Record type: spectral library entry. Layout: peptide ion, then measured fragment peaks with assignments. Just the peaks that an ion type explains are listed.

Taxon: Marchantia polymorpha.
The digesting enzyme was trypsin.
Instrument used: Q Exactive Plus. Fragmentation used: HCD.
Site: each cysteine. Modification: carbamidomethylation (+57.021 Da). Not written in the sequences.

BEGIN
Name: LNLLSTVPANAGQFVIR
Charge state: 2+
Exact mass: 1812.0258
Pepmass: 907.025
• 120.082 — 50 = Imm-F
• 175.118 — 69 = y(1)
• 197.128 — 48 = internal VP
• 201.125 — 34 = internal LS
• 228.133 — 162 = b(2)
• 341.216 — 190 = b(3)
• 454.301 — 52 = b(4)
• 523.327 — 26 = b(5)-H2O
• 536.802 — 24 = y(10)++
• 719.413 — 24 = y(6)
• 723.433 — 28 = b(7)-H2O
• 741.448 — 24 = b(7)
• 1072.583 — 999 = y(10)
• 1171.654 — 96 = y(11)
• 1272.701 — 93 = y(12)
• 1359.730 — 178 = y(13)
• 1472.820 — 35 = y(14)
END
ID confidence: almost certain, 99%

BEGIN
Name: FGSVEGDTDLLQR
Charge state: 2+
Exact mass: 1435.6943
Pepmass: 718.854
• 101.071 — 89 = Imm-Q
• 102.055 — 72 = Imm-E
• 120.081 — 578 = Imm-F
• 159.112 — 221 = internal SV-CO
• 169.096 — 52 = internal SV-H2O
• 175.119 — 311 = y(1)
• 177.102 — 63 = a(2)
• 187.107 — 139 = internal SV
• 199.180 — 151 = internal LL-CO
• 201.122 — 55 = internal VE-CO
• 205.096 — 274 = b(2)
• 227.175 — 88 = internal LL
• 229.118 — 102 = internal VE
• 242.149 — 49 = internal LQ
• 274.118 — 374 = b(3)-H2O
• 292.128 — 348 = b(3)
• 303.176 — 130 = y(2)
• 363.202 — 152 = a(4)
• 373.186 — 149 = b(4)-H2O
• 391.197 — 57 = b(4)
• 416.263 — 113 = y(3)
• 502.225 — 78 = b(5)-H2O
• 529.344 — 197 = y(4)
• 644.368 — 106 = y(5)
• 745.417 — 273 = y(6)
• 860.449 — 163 = y(7)
• 917.464 — 968 = y(8)
• 1028.501 — 168 = y(9)-H2O
• 1046.508 — 999 = y(9)
• 1145.580 — 144 = y(10)
• 1232.599 — 58 = y(11)
END
ID confidence: almost certain, 99%